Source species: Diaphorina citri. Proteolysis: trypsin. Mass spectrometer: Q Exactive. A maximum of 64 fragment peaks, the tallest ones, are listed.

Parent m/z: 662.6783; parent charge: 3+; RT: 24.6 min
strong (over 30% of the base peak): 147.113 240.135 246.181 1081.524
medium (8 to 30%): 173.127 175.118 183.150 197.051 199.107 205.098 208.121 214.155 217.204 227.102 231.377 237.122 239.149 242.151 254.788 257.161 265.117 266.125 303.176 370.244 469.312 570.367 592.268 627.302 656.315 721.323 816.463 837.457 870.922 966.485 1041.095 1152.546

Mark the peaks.
y1 147.113, y2 246.181, y9 966.485, y10 1081.524, y11 1152.546, y12^2 627.302, b2 257.161, b3 370.244, b4 469.312, b5 570.367, b16^2 870.922, b2-H2O 239.149, b2-NH3 240.135, b7-H2O 816.463, int QI-CO 214.155, int TY-CO 237.122, int QI 242.151, int TY 265.117

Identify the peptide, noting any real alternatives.
KQIVTYTADEGGYKADVK - 99%

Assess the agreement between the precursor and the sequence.
The m/z should be 662.6775 in theory, so the error is +1.3 ppm.

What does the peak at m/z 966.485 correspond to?
m/z 966.485 corresponds to y9, i.e. the last 9 residues (EGGYKADVK), charge 1+.

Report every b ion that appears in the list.
b2, b3, b4, b5 and b16.

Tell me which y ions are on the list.
y1, y2, y9, y10, y11 and y12.